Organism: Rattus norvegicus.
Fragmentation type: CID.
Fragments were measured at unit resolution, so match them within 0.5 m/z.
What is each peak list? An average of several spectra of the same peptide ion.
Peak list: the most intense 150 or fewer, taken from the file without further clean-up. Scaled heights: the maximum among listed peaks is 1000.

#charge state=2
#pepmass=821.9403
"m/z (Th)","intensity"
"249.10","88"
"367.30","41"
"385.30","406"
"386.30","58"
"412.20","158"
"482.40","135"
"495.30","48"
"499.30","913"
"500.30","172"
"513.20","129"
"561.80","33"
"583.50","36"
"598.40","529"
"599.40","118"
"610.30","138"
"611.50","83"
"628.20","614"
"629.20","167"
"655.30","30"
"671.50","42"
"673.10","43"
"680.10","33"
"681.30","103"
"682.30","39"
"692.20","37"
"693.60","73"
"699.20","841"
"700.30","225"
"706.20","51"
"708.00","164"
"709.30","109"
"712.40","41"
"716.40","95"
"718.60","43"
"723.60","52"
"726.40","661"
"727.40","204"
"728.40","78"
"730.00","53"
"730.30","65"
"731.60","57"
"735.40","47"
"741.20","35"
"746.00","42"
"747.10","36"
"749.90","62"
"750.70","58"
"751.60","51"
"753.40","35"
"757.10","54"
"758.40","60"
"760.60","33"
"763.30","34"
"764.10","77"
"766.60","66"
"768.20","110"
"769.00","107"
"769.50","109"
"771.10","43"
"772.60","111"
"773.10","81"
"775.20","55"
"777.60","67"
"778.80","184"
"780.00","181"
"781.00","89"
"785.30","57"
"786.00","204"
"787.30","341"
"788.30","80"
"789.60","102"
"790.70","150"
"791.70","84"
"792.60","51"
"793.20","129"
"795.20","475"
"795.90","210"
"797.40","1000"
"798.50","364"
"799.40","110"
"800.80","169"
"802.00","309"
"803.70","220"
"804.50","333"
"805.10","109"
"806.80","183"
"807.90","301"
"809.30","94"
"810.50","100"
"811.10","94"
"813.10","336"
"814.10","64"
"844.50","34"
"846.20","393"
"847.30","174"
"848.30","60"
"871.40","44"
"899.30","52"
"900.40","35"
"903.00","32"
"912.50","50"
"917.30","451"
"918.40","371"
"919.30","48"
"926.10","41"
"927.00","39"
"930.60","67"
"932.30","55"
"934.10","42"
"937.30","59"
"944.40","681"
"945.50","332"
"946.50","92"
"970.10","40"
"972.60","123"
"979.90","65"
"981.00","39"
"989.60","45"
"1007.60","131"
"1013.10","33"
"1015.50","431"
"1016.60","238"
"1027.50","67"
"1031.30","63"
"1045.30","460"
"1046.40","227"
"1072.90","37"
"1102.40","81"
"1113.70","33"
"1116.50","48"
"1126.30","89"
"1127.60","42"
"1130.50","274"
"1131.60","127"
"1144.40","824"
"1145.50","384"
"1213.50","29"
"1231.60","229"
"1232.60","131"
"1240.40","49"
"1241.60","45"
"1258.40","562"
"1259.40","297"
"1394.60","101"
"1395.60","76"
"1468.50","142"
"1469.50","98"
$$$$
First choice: HLFTGQLM[Oxidation]AGSVPIR, fairly high
Molecular formula: C73H119N21O20S
Theoretical neutral mass: 1641.8661 Da
Order taken from the database: H1-T4, G5-L7, G10-V12, P13-I14
Annotated peaks: y3 (385.30); y6 (628.20); y7 (699.20); y8 (846.20); y11 (1144.40); b4 (499.30); b7 (797.40); b8 (944.40); b9 (1015.50); b12 (1258.40); b14 (1468.50); y6-H2O (610.30); y7-H2O (681.30); prec-H2O++ (813.10); y3 isotope (386.30); b4 isotope (500.30); y6 isotope (629.20); y7 isotope (700.30); b7 isotope (798.50); y8 isotope (847.30); b8 isotope (945.50); b9 isotope (1016.60); y11 isotope (1145.50); b12 isotope (1259.40); b14 isotope (1469.50)